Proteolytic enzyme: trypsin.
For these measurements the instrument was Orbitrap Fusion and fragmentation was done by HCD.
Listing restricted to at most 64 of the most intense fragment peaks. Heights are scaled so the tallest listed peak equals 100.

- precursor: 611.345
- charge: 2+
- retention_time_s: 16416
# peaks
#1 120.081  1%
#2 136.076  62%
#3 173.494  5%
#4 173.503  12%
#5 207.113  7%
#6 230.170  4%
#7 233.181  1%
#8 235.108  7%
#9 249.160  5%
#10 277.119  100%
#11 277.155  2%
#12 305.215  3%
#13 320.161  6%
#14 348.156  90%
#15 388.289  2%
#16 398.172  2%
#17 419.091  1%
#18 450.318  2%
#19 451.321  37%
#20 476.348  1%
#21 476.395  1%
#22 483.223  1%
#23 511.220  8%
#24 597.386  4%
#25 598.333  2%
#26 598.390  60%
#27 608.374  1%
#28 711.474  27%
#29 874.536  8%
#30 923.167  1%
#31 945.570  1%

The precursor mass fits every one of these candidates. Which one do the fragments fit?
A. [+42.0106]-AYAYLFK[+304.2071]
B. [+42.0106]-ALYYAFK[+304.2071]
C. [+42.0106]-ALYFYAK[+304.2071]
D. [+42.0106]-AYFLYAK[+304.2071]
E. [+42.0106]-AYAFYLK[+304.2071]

A, i.e. [+42.0106]-AYAYLFK[+304.2071]. b and y ions that find a matching peak: 8 for A, 2 for B, 1 for C, 3 for D and 5 for E.

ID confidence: 99%
Ions assigned:
- 120.081: immonium F
- 136.076: immonium Y
- 207.113: int(YA-CO)
- 235.108: int(YA)
- 249.160: int(YL-CO)
- 277.119: b2
- 277.155: int(YL)
- 305.215: whole tag
- 320.161: a3
- 348.156: b3
- 398.172: int(YAY)
- 451.321: y1
- 483.223: a4
- 511.220: b4
- 598.390: y2
- 711.474: y3
- 874.536: y4
- 945.570: y5